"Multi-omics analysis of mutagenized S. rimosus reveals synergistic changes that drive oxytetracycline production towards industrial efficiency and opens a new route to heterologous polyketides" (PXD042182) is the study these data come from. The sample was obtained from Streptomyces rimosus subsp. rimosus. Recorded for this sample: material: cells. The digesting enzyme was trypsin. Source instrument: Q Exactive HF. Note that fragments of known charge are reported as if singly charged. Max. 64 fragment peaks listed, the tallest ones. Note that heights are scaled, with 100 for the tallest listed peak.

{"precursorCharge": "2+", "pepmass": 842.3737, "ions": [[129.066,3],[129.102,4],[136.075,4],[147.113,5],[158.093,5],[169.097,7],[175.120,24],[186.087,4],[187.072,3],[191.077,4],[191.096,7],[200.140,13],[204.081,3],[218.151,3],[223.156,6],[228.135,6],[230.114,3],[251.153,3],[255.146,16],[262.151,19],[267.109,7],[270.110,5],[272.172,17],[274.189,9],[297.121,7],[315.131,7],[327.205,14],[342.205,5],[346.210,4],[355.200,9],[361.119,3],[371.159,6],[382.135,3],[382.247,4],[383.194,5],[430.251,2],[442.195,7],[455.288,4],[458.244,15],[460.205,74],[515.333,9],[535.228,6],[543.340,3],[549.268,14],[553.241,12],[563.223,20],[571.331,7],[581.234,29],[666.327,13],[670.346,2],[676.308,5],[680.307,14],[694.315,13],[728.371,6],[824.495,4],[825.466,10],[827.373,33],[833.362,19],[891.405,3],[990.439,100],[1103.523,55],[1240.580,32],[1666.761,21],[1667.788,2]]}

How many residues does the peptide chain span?
The peptide is 14 residues long.

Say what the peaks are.
175.120  y1 +R
262.151  y2 +S
549.268  y5 +TGE
680.307  y6 +M
827.373  y7 +F
990.439  y8 +Y
1103.523  y9 +I
1240.580  y10 +H
187.072  b2 +EG
315.131  b3 +Q
581.234  b5 +EH
694.315  b6 +I
158.093  y1-NH3
297.121  b3-H2O
563.223  b5-H2O
676.308  b6-H2O
553.241  a5
666.327  a6
186.087  internal-GQ
223.156  internal-HI-CO
251.153  internal-HI
267.109  internal-EH
136.075  Imm-Y

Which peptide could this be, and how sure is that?
EGQEHIYFMTGESR, probability 0.99

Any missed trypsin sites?
No site was missed.

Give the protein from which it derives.
Chaperone protein HtpG (htpG, A0ABY3Z9B6), residues 438 to 451.